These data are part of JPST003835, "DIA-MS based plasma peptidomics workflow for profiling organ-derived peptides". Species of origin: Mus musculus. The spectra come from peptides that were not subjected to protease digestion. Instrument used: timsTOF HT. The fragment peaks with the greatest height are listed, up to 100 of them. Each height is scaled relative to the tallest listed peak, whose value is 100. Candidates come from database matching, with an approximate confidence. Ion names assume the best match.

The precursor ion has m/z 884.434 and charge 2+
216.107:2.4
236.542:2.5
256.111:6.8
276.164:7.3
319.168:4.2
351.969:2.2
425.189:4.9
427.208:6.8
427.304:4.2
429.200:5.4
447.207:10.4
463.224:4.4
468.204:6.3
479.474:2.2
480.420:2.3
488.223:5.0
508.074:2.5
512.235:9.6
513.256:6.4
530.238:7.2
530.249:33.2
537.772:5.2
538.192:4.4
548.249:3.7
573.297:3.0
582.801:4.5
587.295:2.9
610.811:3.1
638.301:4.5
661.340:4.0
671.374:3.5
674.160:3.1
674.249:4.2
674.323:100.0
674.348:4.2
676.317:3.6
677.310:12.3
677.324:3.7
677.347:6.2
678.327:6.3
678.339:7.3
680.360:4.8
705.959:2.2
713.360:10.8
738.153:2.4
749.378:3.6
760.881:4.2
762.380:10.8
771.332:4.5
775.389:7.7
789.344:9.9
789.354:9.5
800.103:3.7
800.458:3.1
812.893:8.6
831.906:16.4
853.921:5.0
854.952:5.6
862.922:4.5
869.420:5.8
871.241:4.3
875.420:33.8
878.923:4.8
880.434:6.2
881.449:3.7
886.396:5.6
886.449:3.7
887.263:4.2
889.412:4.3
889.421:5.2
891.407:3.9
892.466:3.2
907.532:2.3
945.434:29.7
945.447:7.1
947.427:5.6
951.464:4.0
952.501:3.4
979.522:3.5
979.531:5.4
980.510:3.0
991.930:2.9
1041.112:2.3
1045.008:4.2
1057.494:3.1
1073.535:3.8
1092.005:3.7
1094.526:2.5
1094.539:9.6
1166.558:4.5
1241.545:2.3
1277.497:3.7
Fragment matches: y(4) at 463.224, y(6) at 674.323, y(7) at 789.344, y(9) at 945.434, y(10) at 1073.535, y(11)^2 at 610.811, y(12)^2 at 661.340, y(14)^2 at 762.380, y(15)^2 at 812.893, b(4) at 447.207, b(5) at 548.249, b(8) at 880.434, b(9) at 979.522, b(10) at 1094.539, b(15)^2 at 831.906, y(7)-H2O at 771.332, b(4)-H2O at 429.200, b(5)-H2O at 530.249, b(6)-H2O at 677.310, b(11)-H2O^2 at 587.295, prec-H2O^2 at 875.420
Proposed peptide: [Acetyl]-TTTTTFKGVDPNSRNS (confidence 99%)
Molecular formula: C73H118N22O29
Intensity explained: 50%
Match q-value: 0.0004
Organism: Mus musculus
Neutral mass: 1766.853 Da
Residues whose order the peaks leave open: P11-N12, S13-N15